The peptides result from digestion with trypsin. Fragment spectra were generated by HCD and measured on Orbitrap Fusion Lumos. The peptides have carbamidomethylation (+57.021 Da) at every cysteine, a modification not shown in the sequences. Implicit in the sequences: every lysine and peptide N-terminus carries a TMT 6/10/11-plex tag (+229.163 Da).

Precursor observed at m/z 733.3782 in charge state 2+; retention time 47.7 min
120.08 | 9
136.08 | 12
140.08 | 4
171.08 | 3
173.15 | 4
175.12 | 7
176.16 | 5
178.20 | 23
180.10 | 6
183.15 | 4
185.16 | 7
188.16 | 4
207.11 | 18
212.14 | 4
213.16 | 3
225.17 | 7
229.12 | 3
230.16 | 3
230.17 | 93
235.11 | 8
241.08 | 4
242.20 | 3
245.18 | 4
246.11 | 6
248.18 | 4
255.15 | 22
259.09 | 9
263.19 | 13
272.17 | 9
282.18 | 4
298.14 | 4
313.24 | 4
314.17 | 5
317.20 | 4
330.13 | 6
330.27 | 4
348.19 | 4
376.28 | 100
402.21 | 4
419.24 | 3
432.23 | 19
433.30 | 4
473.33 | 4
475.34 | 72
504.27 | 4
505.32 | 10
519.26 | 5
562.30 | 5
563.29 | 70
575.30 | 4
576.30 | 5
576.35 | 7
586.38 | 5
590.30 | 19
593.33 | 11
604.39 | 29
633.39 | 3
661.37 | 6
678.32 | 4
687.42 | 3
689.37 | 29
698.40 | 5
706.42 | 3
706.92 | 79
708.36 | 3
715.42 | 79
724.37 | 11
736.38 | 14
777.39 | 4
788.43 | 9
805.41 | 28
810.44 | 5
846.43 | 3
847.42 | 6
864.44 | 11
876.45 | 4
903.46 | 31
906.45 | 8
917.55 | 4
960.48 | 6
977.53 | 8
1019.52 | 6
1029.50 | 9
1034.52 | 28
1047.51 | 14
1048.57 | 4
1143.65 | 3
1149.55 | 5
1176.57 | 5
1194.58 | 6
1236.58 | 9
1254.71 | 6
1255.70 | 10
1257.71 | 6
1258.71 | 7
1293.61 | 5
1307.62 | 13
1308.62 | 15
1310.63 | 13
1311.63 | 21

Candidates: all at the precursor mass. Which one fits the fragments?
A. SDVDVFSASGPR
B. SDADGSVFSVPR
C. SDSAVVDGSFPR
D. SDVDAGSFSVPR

C = SDSAVVDGSFPR. Number of matched b and y ions: 7 for A, 7 for B, 19 for C and 7 for D.

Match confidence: almost certain, 99%
Explained peaks:
| m/z | ion |
|---|---|
| 120.08 | immonium F |
| 175.12 | y1 |
| 230.17 | tag ion |
| 255.15 | y2-NH3 |
| 272.17 | y2 |
| 314.17 | internal VVD |
| 317.20 | b1 |
| 402.21 | y3-NH3 |
| 419.24 | y3 |
| 432.23 | b2 |
| 519.26 | b3 |
| 562.30 | a4 |
| 563.29 | y5 |
| 590.30 | b4 |
| 661.37 | a5 |
| 678.32 | y6 |
| 689.37 | b5 |
| 724.37 | parent-H2O++ |
| 777.39 | y7 |
| 788.43 | b6 |
| 876.45 | y8 |
| 903.46 | b7 |
| 960.48 | b8 |
| 1019.52 | a9 |
| 1029.50 | b9-H2O |
| 1034.52 | y10 |
| 1047.51 | b9 |
| 1149.55 | y11 |
| 1176.57 | b10-H2O |
| 1194.58 | b10 |